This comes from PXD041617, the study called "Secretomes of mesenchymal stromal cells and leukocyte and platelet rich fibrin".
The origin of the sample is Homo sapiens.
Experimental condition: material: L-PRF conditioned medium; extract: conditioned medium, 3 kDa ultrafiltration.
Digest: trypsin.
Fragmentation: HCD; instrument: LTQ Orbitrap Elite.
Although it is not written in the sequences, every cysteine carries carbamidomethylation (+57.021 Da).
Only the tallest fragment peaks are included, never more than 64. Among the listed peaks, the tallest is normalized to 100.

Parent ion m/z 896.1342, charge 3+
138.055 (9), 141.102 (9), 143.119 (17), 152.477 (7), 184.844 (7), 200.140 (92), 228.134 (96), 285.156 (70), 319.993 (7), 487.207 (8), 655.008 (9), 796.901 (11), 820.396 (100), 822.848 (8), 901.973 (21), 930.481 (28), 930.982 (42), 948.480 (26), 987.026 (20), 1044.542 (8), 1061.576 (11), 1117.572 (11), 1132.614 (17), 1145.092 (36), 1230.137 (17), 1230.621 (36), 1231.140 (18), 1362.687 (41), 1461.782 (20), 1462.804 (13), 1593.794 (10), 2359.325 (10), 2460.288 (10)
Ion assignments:
mz,ion
820.40,y_8
228.13,b_2
200.14,a_2
285.16,b_3
930.98,y_18^2 isotope
1362.69,y_13
1145.09,y_23^2
930.48,y_18^2
948.48,y_9
901.97,y_17^2
1461.78,y_14
987.03,y_19^2
1230.14,y_25^2
1132.61,y_11
1061.58,y_10
796.90,y_15^2
1044.54,y_20^2
Plausible peptides:
1) NIGIGGSDLGPLMVTEALKPYSSGGPR	secure
Calculated mass: 2685.3796 Da | Mass error: +0.4 ppm | Matched intensity: 78% | Bond coverage: 14 of 26 | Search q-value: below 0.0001 | Source protein: Glucose-6-phosphate isomerase (GPI, P06744)